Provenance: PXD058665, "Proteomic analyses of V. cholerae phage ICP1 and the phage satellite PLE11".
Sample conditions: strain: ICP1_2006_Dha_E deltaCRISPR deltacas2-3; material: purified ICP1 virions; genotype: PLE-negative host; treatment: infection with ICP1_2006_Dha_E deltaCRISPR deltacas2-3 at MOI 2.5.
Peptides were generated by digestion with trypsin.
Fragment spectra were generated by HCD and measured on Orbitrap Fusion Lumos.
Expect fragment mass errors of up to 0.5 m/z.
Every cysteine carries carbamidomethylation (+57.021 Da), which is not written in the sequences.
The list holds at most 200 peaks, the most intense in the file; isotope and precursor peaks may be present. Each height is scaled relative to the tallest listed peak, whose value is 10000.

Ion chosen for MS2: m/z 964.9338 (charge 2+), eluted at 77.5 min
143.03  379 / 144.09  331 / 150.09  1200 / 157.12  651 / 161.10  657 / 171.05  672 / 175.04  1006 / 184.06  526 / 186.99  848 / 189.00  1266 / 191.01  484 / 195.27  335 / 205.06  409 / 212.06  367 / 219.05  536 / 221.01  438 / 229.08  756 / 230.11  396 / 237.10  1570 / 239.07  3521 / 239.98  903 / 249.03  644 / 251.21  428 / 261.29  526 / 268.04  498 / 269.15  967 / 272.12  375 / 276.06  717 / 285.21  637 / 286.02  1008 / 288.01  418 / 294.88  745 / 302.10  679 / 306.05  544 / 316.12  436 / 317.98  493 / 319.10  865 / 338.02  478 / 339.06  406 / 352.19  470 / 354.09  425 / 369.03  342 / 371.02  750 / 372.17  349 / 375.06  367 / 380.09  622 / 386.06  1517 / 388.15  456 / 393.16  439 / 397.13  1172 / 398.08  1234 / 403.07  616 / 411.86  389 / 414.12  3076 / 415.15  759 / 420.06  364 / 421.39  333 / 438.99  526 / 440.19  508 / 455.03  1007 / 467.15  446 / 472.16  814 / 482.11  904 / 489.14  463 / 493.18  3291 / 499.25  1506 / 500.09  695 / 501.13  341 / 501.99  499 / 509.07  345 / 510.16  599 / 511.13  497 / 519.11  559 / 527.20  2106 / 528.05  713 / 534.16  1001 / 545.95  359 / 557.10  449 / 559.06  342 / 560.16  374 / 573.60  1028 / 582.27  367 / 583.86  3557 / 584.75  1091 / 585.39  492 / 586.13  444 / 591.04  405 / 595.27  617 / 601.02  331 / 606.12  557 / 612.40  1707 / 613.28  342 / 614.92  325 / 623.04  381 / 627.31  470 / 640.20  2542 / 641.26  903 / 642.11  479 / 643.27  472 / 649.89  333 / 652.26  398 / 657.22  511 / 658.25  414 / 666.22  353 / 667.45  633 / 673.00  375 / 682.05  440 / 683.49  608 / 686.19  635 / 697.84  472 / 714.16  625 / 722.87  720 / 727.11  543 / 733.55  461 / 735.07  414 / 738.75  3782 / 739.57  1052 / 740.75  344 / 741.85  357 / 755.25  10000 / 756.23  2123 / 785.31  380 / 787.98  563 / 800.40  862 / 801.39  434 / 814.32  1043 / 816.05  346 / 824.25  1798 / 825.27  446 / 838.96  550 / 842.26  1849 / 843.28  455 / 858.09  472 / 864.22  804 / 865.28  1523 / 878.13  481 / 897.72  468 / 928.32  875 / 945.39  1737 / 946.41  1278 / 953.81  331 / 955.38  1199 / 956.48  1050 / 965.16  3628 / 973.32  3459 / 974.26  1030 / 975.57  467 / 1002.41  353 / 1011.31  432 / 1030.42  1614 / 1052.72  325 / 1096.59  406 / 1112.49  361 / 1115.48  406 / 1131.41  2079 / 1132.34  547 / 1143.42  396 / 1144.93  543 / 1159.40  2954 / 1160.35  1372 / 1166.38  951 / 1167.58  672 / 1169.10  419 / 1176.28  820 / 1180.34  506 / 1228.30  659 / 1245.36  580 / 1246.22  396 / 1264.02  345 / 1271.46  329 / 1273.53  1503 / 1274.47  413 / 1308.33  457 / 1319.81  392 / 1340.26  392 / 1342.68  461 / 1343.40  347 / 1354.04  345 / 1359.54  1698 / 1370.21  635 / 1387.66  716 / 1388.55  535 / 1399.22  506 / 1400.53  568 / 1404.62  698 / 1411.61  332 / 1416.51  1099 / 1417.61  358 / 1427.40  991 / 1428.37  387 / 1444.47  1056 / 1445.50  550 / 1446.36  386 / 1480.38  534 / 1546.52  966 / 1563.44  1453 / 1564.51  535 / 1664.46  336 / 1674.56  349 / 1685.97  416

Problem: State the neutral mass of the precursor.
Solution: 1927.853 Da, where the mass equals 2 times (m/z − 1.00728).

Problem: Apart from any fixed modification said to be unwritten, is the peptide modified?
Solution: No, none.

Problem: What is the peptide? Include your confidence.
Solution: RQEIIDSMGENNGFTSM - 99%

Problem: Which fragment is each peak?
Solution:
| m/z | ion |
|---|---|
| 150.09 | y1 |
| 237.10 | y2 |
| 268.04 | b2-NH3 |
| 338.02 | y3 |
| 386.06 | a3 |
| 397.13 | b3-NH3 |
| 414.12 | b3 |
| 415.15 | b3 13C |
| 499.25 | a4 |
| 510.16 | b4-NH3 |
| 527.20 | b4 |
| 528.05 | b4 13C |
| 612.40 | a5 |
| 640.20 | b5 |
| 641.26 | b5 13C |
| 755.25 | b6 |
| 756.23 | b6 13C |
| 814.32 | a7 |
| 824.25 | b7-H2O |
| 842.26 | b7 |
| 843.28 | b7 13C |
| 945.39 | a8 |
| 955.38 | b8-H2O |
| 973.32 | b8 |
| 974.26 | b8 13C |
| 1030.42 | b9 |
| 1131.41 | a10 |
| 1159.40 | b10 |
| 1160.35 | b10 13C |
| 1271.46 | y12-H2O |
| 1273.53 | b11 |
| 1274.47 | b11 13C |
| 1359.54 | a12 |
| 1387.66 | b12 |
| 1388.55 | b12 13C |
| 1416.51 | a13 |
| 1427.40 | b13-NH3 |
| 1428.37 | b13-NH3 13C |
| 1444.47 | b13 |
| 1445.50 | b13 13C |
| 1674.56 | b15-H2O |

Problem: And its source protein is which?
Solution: Putative major head protein (ORF122, F1D1E5, Vibrio phage), residues 188 to 204.

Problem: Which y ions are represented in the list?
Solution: y1, y2 and y3.

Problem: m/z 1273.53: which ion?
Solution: The signal at m/z 1273.53 corresponds to b11, namely the first 11 residues (RQEIIDSMGEN), charge 1+.

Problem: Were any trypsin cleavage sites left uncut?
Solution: Missed after R1; count 1.